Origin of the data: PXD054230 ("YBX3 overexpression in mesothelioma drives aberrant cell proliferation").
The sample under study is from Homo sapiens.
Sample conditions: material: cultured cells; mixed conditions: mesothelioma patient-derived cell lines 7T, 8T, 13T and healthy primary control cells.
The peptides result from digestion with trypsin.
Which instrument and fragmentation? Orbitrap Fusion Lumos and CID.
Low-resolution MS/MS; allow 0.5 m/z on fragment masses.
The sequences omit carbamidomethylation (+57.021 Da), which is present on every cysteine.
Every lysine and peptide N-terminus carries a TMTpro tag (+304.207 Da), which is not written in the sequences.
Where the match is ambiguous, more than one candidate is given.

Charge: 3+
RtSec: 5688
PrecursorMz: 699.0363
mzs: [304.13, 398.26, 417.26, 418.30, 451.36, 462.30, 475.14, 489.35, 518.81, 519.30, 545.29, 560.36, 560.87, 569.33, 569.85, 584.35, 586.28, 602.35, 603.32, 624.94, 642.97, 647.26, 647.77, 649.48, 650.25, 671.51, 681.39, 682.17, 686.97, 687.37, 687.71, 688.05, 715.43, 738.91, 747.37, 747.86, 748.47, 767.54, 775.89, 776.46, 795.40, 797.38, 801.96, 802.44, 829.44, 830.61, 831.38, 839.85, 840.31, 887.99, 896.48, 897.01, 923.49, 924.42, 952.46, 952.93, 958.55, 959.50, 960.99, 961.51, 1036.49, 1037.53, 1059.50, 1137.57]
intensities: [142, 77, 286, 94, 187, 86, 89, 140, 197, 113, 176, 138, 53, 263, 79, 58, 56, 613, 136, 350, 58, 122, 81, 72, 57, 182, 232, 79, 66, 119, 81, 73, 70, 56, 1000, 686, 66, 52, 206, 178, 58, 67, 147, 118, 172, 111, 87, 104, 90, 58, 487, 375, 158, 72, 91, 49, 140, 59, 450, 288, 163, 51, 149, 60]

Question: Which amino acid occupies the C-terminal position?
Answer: Arginine, symbol R.

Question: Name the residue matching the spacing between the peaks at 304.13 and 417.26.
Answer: With a residue mass of 113.08, leucine or isoleucine (L/I) matches the gap of 113.13.

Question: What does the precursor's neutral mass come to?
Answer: 2094.087 Da. Working: subtract the proton mass 1.00728 from the m/z, then multiply by 3.

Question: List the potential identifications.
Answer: {"VDFEQLTENLGQLER": "almost certain"}

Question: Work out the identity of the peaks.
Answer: 304.13: y2 | 417.26: y3 | 545.29: y4 | 602.35: y5 | 829.44: y7 | 958.55: y8 | 1059.50: y9 | 519.30: b2 | 795.40: b4 | 923.49: b5 | 1036.49: b6 | 1137.57: b7 | 569.33: b7++ | 747.37: b10++ | 775.89: b11++ | 839.85: b12++ | 896.48: b13++ | 960.99: b14++ | 584.35: y5-H2O | 560.36: b7-H2O++ | 624.94: b8-H2O++ | 418.30: y3 M+1 | 603.32: y5 M+1 | 830.61: y7 M+1 | 924.42: b5 M+1 | 959.50: y8 M+1 | 1037.53: b6 M+1